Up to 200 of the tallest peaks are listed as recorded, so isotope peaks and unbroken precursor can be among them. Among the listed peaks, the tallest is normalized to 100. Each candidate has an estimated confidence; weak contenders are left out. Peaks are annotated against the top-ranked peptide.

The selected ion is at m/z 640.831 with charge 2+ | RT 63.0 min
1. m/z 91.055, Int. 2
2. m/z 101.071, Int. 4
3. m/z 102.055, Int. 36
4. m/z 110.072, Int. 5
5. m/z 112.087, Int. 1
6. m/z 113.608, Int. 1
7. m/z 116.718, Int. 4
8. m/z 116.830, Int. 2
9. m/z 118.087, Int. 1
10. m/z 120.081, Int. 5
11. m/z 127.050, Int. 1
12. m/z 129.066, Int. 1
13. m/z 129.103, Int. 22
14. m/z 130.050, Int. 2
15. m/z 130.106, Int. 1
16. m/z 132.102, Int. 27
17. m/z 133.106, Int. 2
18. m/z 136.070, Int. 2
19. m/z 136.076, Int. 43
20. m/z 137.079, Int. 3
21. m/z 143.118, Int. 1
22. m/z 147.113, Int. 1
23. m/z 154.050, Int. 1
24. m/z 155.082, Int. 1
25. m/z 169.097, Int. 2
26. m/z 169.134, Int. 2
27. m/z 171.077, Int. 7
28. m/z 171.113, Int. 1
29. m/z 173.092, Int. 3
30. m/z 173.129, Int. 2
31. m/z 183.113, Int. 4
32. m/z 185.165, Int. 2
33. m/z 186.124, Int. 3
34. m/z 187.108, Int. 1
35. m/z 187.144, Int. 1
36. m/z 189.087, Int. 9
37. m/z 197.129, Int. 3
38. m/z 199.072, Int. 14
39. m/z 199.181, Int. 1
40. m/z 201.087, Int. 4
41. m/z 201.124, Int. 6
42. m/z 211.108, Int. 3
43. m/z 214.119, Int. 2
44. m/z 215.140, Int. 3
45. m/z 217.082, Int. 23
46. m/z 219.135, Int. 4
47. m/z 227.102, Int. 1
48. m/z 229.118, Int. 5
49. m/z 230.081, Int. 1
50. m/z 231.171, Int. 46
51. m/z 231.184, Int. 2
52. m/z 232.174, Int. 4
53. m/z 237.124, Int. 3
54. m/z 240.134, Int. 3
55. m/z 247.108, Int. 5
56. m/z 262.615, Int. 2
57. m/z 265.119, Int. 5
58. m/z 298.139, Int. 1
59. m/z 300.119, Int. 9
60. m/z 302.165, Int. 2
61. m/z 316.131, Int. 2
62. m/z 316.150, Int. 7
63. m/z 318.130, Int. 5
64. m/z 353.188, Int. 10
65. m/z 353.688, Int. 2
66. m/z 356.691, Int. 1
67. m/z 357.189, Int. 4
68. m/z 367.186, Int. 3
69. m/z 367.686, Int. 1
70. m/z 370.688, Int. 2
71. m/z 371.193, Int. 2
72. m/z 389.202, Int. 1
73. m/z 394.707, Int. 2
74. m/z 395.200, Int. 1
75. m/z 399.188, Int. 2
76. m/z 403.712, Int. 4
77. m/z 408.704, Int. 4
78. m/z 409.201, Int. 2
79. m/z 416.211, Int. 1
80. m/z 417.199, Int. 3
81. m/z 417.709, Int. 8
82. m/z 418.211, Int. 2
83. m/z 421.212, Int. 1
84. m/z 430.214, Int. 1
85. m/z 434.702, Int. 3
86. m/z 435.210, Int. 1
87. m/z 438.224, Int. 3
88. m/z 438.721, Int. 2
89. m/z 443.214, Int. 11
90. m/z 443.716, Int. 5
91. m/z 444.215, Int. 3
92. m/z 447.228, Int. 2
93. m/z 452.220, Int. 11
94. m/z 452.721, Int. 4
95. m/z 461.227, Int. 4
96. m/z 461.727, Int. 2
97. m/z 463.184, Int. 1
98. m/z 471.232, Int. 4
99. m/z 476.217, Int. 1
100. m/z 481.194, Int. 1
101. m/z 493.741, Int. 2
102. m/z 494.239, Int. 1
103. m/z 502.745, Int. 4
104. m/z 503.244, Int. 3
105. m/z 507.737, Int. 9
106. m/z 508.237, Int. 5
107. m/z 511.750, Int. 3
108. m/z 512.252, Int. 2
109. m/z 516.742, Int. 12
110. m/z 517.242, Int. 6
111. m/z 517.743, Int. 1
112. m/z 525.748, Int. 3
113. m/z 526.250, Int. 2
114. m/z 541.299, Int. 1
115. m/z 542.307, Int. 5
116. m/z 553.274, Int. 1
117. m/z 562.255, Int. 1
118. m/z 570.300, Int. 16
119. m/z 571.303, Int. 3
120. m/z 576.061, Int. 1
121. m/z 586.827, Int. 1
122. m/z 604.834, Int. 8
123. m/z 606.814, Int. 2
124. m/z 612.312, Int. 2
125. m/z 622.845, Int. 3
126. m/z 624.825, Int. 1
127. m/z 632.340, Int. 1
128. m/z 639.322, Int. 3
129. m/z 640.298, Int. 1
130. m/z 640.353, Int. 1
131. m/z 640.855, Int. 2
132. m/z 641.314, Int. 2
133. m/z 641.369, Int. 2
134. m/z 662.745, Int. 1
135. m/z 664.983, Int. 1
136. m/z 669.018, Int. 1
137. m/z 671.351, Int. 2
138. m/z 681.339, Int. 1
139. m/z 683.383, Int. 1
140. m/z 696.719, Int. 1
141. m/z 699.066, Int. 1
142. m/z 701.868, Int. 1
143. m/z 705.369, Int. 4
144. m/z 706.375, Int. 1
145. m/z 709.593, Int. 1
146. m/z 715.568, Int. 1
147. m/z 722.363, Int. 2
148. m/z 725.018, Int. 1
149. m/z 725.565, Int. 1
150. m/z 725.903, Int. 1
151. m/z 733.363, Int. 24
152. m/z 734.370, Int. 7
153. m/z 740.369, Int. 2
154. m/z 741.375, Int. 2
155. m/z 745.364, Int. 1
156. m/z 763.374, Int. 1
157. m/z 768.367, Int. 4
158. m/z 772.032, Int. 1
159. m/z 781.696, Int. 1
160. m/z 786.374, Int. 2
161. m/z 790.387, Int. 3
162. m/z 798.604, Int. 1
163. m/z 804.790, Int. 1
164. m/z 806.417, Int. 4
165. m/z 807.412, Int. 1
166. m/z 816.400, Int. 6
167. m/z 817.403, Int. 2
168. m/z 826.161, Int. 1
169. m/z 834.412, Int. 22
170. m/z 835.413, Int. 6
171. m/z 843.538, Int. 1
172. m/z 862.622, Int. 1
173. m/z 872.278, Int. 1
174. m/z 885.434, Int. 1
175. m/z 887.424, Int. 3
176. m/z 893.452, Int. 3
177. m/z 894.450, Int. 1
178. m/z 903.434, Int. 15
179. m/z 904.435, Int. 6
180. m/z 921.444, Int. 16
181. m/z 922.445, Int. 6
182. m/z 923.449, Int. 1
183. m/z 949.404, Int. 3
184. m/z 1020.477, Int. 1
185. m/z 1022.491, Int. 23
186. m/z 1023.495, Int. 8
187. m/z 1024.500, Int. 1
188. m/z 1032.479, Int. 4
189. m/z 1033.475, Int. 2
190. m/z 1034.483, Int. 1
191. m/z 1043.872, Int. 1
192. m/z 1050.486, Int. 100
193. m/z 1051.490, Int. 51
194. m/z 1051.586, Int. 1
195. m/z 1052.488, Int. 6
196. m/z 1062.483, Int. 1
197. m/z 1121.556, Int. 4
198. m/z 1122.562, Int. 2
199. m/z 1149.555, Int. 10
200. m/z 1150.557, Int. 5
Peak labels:
132.102	y1+
231.171	y2+
201.087	b2+
357.189	b3+
471.232	b4+
570.300	b5+
733.363	b6+
367.186	b6++
834.412	b7+
417.709	b7++
921.444	b8+
461.227	b8++
1050.486	b9+
525.748	b9++
1149.555	b10+
553.274	b5-NH3+
816.400	b7-H2O+
408.704	b7-H2O++
903.434	b8-H2O+
452.220	b8-H2O++
1032.479	b9-H2O+
516.742	b9-H2O++
173.092	a2+
542.307	a5+
705.369	a6+
806.417	a7+
893.452	a8+
1022.491	a9+
1121.556	a10+
171.077	int(TS-H2O)
186.124	int(NV-CO)
189.087	int(TS)
199.072	int(SE-H2O)
201.124	int(EV-CO)
211.108	int(EV-H2O)
214.119	int(NV)
217.082	int(SE)
229.118	int(EV)
237.124	int(YT-CO)
247.108	int(YT-H2O)
265.119	int(YT)
298.139	int(SEV-H2O)
300.119	int(TSE-H2O)
316.150	int(SEV)
318.130	int(TSE)
417.199	int(TSEV)
481.194	int(YTSE)
102.055	immonium E
112.087	immonium R-NH3
136.076	immonium Y
133.106	y1+ iso1
137.079	immonium Y iso1
232.174	y2+ iso1
367.686	b6++ iso1
418.211	b7++ iso1
452.721	b8-H2O++ iso1
461.727	b8++ iso1
517.242	b9-H2O++ iso1
517.743	b9-H2O++ iso2
526.250	b9++ iso1
571.303	b5+ iso1
706.375	a6+ iso1
734.370	b6+ iso1
817.403	b7-H2O+ iso1
835.413	b7+ iso1
894.450	a8+ iso1
904.435	b8-H2O+ iso1
922.445	b8+ iso1
923.449	b8+ iso2
1023.495	a9+ iso1
1024.500	a9+ iso2
1033.475	b9-H2O+ iso1
1034.483	b9-H2O+ iso2
1051.490	b9+ iso1
1052.488	b9+ iso2
1122.562	a10+ iso1
1150.557	b10+ iso1
Proposed peptides:
  AERNVYTSEVL (confident)
Modified residues: none | Theoretical neutral mass: 1279.6408 Da | Bonds covered: 9 of 10 | Observed mass: 1279.647 Da | Stretches of unproven order: A1-E2

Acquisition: Biological source: Homo sapiens. Conditions of this sample: strain: HAP1; material: cultured cells; extract: HLA class I immunopeptides (W6/32 immunoprecipitation). Undigested sample; no protease applied. Tandem mass spectra were obtained on Q Exactive HF by means of HCD fragmentation.